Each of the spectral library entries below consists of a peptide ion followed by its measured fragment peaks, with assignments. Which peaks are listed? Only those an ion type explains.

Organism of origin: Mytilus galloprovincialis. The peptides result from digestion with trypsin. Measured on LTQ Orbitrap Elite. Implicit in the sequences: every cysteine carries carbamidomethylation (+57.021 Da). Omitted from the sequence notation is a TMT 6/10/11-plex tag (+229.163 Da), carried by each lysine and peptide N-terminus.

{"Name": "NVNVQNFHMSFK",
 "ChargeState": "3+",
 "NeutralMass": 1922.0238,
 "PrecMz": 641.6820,
 "mz_values": [110.071,120.080,230.170,443.280,557.322,610.375,656.392,741.415,784.447,898.494],
 "intensity_values": [86.3,60.3,100.0,24.8,51.0,59.4,29.6,40.3,36.0,30.5],
 "assignment": ["H immonium","F immonium","whole tag","b2","b3","y3","b4","y4","b5","b6"]}
Confidence: 99%